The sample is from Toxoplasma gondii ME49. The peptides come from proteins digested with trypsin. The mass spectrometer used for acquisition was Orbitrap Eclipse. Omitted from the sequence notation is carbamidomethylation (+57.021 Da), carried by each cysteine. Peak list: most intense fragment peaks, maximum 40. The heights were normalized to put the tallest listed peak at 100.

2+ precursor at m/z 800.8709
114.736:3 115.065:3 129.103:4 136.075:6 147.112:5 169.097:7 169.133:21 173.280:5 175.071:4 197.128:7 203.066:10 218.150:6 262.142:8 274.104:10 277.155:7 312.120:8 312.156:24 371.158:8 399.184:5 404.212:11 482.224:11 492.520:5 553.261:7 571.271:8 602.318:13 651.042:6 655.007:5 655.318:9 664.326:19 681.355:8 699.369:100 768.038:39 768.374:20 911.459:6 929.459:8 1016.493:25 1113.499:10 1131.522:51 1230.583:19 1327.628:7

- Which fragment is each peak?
  699.37 y7, 1131.52 y11, 1016.49 y10, 312.16 int PVD, 169.13 int PV-CO, 664.33 y13++, 1230.58 y12, 602.32 y6, 404.21 y4, 482.22 int PPTGE, 274.10 b3, 203.07 b2, 1113.50 y11-H2O, 655.32 y13-H2O++, 371.16 b4, 929.46 y9, 681.36 y7-H2O, 197.13 int PV, 1327.63 y13, 169.10 int AP, 553.26 int PPTGEA, 911.46 y9-H2O, 218.15 y2, 147.11 y1, 129.10 y1-H2O, 175.07 a2

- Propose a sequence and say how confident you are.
  SDAPVDSETPPTGEAK
Match probability: 0.99
Could also be: n/a

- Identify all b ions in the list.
  b2, b3 and b4.